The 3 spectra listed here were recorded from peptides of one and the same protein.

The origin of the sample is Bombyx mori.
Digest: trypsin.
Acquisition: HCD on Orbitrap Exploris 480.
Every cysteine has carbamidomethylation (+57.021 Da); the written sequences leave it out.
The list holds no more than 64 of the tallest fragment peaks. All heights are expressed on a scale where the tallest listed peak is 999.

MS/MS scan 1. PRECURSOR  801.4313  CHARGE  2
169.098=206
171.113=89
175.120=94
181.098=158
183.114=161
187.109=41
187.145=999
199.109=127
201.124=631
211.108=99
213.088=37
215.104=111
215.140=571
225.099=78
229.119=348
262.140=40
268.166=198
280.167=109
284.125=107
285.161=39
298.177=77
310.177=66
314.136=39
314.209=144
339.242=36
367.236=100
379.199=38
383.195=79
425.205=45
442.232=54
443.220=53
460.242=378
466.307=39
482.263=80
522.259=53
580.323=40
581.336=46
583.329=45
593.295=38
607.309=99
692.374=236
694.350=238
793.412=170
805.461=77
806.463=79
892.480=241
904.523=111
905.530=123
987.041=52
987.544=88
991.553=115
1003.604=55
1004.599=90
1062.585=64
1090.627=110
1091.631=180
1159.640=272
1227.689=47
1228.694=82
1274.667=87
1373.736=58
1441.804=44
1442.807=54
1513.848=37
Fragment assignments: 201.124 -> a2, 460.242 -> y4, 229.119 -> b2, 1159.640 -> y11, 892.480 -> y8, 694.350 -> y6, 169.098 -> PA internal, 268.166 -> PAV internal, 793.412 -> y7, 181.098 -> PT-H2O internal, 199.109 -> PT internal, 991.553 -> y9, 215.104 -> VD internal, 284.125 -> DPA internal, 367.236 -> PAVV internal, 211.108 -> b2-H2O, 607.309 -> y5, 171.113 -> AV internal, 1274.667 -> y12, 383.195 -> VDPA internal, 310.177 -> b3-H2O, 1062.585 -> y10, 1373.736 -> y13, 442.232 -> y4-H2O, 443.220 -> b4, 522.259 -> b5-H2O, 425.205 -> b4-H2O, 187.109 -> VS internal, 580.323 -> y11 2+, 262.140 -> y2, 466.307 -> PAVVV internal, 314.136 -> PTD internal, 593.295 -> b6-H2O, 213.088 -> DP internal
Likeliest peptide: EVVDPAVVVSFPTDK (confidence 90%)
Further peaks fit a co-eluting peptide: TLVAPTVYSASHPTVYAGGVHSVVIPSLYGR [z=4] - 175.120 -> y1, 215.140 -> b2, 314.209 -> b3, 692.374 -> y6, 805.461 -> y7, 904.523 -> y8, 1003.604 -> y9, 1090.627 -> y10, 1227.689 -> y11

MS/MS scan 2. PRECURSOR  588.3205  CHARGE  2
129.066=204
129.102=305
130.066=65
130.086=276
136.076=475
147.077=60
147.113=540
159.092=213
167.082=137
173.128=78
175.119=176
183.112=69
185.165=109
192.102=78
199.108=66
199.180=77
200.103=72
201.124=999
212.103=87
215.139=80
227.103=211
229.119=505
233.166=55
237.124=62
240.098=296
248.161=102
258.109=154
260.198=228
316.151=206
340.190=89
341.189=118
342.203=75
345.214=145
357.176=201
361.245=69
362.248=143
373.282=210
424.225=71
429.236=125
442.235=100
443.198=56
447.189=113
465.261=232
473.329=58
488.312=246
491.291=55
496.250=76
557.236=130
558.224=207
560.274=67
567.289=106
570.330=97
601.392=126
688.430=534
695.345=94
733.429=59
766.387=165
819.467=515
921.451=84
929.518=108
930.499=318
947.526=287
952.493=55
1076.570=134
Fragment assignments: 201.124 -> a2, 147.113 -> y1, 688.430 -> y6, 819.467 -> y7, 229.119 -> b2, 930.499 -> y8-NH3, 129.102 -> y1-H2O, 240.098 -> EQ-H2O internal, 947.526 -> y8, 130.086 -> y1-NH3, 488.312 -> y4, 465.261 -> y8-H2O 2+, 260.198 -> y2, 373.282 -> y3, 558.224 -> b5-NH3, 316.151 -> SLD internal, 357.176 -> b3, 258.109 -> EQ internal, 1076.570 -> y9, 557.236 -> b5-H2O, 601.392 -> y5, 429.236 -> SLDL internal, 447.189 -> MSLD internal, 929.518 -> y8-H2O, 342.203 -> LDL internal
Likeliest peptide: VEQMSLDLLK (confidence 99%)

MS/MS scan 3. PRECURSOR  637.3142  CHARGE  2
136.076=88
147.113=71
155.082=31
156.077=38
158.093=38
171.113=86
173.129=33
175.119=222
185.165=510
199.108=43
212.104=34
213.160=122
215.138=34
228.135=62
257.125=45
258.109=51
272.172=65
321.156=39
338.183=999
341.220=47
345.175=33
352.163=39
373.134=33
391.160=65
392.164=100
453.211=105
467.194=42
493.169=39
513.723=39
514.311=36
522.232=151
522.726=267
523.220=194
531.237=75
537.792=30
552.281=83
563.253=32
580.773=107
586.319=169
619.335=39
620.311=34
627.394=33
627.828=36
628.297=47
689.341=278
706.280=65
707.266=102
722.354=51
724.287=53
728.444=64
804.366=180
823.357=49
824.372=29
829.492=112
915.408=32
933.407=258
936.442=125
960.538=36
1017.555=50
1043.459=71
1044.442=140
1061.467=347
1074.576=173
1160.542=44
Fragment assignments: 338.183 -> y2, 185.165 -> a2, 1061.467 -> y8, 689.341 -> y5, 522.726 -> y8-NH3 2+, 933.407 -> y7, 175.119 -> y1, 804.366 -> y6, 522.232 -> y8-H2O 2+, 1044.442 -> y8-NH3, 936.442 -> b8, 213.160 -> b2, 580.773 -> y9 2+, 453.211 -> y3, 136.076 -> immonium Y, 552.281 -> y4, 531.237 -> y8 2+, 1043.459 -> y8-H2O, 228.135 -> VQ internal, 258.109 -> QE internal, 722.354 -> b6, 341.220 -> b3, 1160.542 -> y9, 352.163 -> DHV internal, 321.156 -> y2-NH3, 158.093 -> y1-NH3, 345.175 -> y5 2+, 373.134 -> QED internal
Likeliest peptide: LVQEDHVDYR (confidence 99%)

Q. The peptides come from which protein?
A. Isoleucine--tRNA ligase, cytoplasmic (A0A8R2ANA7).

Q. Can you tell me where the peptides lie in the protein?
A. EVVDPAVVVSFPTDK (234-248), VEQMSLDLLK (450-459), LVQEDHVDYR (702-711).

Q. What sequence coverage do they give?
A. 3% (35 of 1243 residues).